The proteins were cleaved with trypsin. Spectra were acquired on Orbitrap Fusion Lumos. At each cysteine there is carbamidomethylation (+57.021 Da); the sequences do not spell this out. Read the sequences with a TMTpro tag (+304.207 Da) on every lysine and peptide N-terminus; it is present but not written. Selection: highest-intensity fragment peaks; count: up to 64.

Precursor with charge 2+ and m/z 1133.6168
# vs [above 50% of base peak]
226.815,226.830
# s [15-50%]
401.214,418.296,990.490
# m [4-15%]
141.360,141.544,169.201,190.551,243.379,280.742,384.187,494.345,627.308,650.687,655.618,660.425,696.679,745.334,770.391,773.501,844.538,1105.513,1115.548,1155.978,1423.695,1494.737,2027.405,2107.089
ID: ILELAGFLDSYIPEPER
Conf.: 0.99
PTMs: only the fixed ones
Chemical formula: C99[13C]7H165N21[15N]2O31
Calculated mass: 2265.2217 Da
Precursor mass error: -1.2 ppm
Intensity explained: 32%
Observed mass: 2265.219 Da
Assignments: 384.187 -> y(3)-NH3; 401.214 -> y(3); 418.296 -> b(1); 627.308 -> y(5); 660.425 -> b(3); 773.501 -> b(4); 844.538 -> b(5); 990.490 -> y(8); 1105.513 -> y(9)